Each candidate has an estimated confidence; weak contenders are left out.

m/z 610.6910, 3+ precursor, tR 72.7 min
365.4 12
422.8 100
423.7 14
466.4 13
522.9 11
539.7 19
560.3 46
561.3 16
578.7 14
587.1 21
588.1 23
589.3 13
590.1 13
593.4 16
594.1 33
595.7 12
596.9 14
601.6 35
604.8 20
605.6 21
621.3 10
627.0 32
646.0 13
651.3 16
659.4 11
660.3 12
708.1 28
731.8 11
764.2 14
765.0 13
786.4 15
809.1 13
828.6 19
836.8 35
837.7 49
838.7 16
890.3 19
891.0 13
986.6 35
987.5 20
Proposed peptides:
#1 [+229.1629]-K[+229.1629]AADSLQQNLQR (firm, 99%)
Mass error: -0.7 ppm
Bond coverage: 7 of 11
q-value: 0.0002
From protein: Lysine-rich nucleolar protein 1 (KNOP1, Q1ED39)
Protein positions: 407-418
Organism: Homo sapiens
Fragment ions:
mz,ion
365.4,b3 2+
422.8,b4 2+
466.4,b5 2+
522.9,b6 2+
587.1,b7 2+ or y10 2+
604.8,precursor-H2O 3+
651.3,b8 2+
708.1,b9 2+
786.4,y6
828.6,b11 2+
986.6,y8
987.5,y8 isotope

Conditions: The biological source of the sample is Homo sapiens. Protein digestion was performed with trypsin. Recorded with CID fragmentation (instrument: Orbitrap Fusion). The fragment scans are low resolution (about ±0.5 m/z).